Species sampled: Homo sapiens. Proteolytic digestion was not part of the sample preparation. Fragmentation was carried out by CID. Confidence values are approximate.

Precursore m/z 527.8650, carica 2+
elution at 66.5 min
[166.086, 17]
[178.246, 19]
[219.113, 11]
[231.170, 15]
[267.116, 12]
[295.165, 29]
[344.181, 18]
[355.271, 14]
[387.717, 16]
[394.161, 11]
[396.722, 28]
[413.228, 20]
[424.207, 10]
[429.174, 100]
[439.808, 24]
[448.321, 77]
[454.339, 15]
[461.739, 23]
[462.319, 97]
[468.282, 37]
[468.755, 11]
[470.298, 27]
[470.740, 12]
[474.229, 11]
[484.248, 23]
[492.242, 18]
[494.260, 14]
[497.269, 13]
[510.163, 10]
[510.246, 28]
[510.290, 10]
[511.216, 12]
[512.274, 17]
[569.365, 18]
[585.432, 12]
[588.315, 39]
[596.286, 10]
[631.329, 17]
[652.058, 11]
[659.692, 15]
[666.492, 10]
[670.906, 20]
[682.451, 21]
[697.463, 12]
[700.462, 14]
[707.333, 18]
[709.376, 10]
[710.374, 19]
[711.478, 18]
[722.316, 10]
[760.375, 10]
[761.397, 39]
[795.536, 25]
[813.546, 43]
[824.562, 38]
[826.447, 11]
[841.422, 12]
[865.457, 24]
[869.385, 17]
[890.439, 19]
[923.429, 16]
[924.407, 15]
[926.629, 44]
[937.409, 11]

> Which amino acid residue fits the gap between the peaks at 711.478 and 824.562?
The gap comes to 113.084. The residue that fits is leucine or isoleucine (L/I), residue mass 113.084.

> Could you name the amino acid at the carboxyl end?
Leucine or isoleucine [L/I].

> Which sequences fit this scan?
KLLDKLLVL
Posterior probability: 0.99

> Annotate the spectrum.
y2 at 231.170 | b3 at 355.271 | int KLLV at 454.339 | b8 2+ at 462.319 | b4 at 470.298 | y5 at 585.432 | y6-H2O at 682.451 | y6 at 700.462 | b6 at 711.478 | y7-H2O at 795.536 | y7 at 813.546 | b7 at 824.562 | y8 at 926.629

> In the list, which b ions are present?
b3, b4, b6, b7 and b8.

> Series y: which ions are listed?
y2, y5, y6, y7 and y8.

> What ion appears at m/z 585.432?
The identity of the m/z 585.432 peak is y5: the last 5 residues (KLLVL), charge 1+.

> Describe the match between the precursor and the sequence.
The m/z should be 527.8654 in theory, so the error is -0.7 ppm.